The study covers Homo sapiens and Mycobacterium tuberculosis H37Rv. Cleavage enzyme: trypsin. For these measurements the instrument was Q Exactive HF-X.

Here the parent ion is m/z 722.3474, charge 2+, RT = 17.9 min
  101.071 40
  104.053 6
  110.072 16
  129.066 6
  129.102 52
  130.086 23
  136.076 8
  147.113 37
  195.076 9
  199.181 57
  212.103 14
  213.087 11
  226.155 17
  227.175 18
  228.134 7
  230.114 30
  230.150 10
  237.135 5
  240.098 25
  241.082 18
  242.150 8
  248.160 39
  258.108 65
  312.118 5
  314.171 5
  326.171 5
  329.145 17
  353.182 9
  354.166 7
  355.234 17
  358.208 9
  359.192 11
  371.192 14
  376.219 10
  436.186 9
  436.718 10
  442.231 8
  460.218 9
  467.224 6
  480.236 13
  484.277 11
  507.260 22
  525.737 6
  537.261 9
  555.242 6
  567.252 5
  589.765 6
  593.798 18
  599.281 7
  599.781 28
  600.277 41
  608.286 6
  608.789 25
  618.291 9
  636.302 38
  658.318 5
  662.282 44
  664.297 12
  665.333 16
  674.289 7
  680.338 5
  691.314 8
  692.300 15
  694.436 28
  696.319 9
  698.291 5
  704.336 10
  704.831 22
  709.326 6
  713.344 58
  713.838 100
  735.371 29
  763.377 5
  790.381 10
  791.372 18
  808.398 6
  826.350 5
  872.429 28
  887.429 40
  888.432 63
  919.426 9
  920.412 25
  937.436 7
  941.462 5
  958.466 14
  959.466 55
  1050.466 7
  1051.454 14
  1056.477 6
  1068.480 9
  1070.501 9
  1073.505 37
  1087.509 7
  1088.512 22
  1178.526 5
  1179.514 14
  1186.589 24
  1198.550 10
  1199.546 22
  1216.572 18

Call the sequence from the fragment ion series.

Precursor neutral mass is 1442.680 Da (m/z 722.3474, charge state 2+).

y series, reading in from the C-terminus, initial value water plus a proton (19.018):
y1 147.113: +128.095 = K
y2 248.160: +101.047 = T
y3 376.219: +128.059 = Q
y4 507.260: +131.041 = M
y5 636.302: +129.042 = E
y6 735.371: +99.069 = V
y7 872.429: +137.058 = H
y8 959.466: +87.037 = S
y9 1073.505: +114.039 = N
y10 1186.589: +113.084 = L/I
Difference between MH+ and the last y ion: 257.10 = possibly A + W, or C(+57.02) + P, or E + Q (order not shown)

We read the b series from the N-terminus, starting from a proton (1.007):
b2 258.108: +257.101 = possibly A + W, or C(+57.02) + P, or E + Q (order not shown)
b3 371.192: +113.084 = L/I
b? 709.326: +338.134 = a stretch of undetermined residues
b? 808.398: +99.072 = V
b? 937.436: +129.038 = E
b? 1068.480: +131.044 = M
The gap from the last b ion to the whole peptide (MH+, less water) is 357.20, which corresponds to a stretch of undetermined residues

Sequence with mass gaps: [257.101]LNSHVEMQTK. Each L may be isoleucine.

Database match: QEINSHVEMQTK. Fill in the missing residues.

Gap 257.101 -> QE (257.101)
Peptide mass: 1442.682 Da (calculated).

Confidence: 99%
Interpreted peaks: {"prec-NH3^2": 713.838, "b2": 258.108, "prec-H2O^2": 713.344, "y8": 959.466, "y1-H2O": 129.102, "a1": 101.071, "y2": 248.160, "y5": 636.302, "y9": 1073.505, "y1": 147.113, "a2": 230.114, "y6": 735.371, "y7": 872.429, "b2-H2O": 240.098, "b8-NH3": 920.412, "y10": 1186.589, "y1-NH3": 130.086, "y4": 507.260, "b7-NH3": 791.372, "b2-NH3": 241.082, "y10^2": 593.798, "imm H": 110.072, "b6-NH3": 692.300, "b3": 371.192, "b10-NH3": 1179.514, "b9-NH3": 1051.454, "y8^2": 480.236, "y3-NH3": 359.192, "y3": 376.219, "b7-H2O": 790.381, "y7^2": 436.718, "y2-H2O": 230.150, "b9": 1068.480, "y9^2": 537.261, "b8-H2O": 919.426, "y5-H2O": 618.291, "b3-H2O": 353.182, "b8-H2O^2": 460.218, "y3-H2O": 358.208, "b6-H2O": 691.314, "int IN": 228.134, "b8": 937.436, "b9-H2O": 1050.466, "b3-NH3": 354.166, "b4-H2O": 467.224, "y9-NH3": 1056.477, "b10-H2O^2": 589.765, "b9-H2O^2": 525.737, "b7": 808.398, "b6": 709.326, "b5-NH3": 555.242, "imm M": 104.053, "y11^2": 658.318, "b10-H2O": 1178.526, "int HV": 237.135}
Likely also present: LIQEAPKPEC(cam)EK (2+), giving b2 227.175, b3 355.234, y3 436.186, b4 484.277, y5 662.282, y7 887.429, y8 958.466, y9 1087.509